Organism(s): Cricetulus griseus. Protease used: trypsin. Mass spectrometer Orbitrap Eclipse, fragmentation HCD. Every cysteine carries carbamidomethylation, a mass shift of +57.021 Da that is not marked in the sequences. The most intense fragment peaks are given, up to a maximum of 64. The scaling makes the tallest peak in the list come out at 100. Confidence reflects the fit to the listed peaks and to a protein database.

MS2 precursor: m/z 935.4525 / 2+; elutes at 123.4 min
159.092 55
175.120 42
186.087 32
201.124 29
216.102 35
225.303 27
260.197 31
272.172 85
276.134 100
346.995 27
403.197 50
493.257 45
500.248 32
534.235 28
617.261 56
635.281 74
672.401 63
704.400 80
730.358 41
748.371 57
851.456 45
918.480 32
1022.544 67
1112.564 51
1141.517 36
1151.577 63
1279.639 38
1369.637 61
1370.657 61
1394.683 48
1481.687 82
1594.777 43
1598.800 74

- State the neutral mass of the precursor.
  (m/z − 1.00728) × 2 = 1868.890 Da.

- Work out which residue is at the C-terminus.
  The residue is arginine (R).

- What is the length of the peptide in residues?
  The peptide has 16 residues.

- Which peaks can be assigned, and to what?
  175.120 -> y1, 493.257 -> y4, 1022.544 -> y9, 1151.577 -> y10, 1279.639 -> y11, 1394.683 -> y12, 1481.687 -> y13, 1594.777 -> y14, 276.134 -> b2

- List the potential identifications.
  FQLSDQEMATILGFNR
Match probability: 99%
Other possibilities: none

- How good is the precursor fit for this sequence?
  Against the calculated m/z of 935.4618, the error is -10.0 ppm.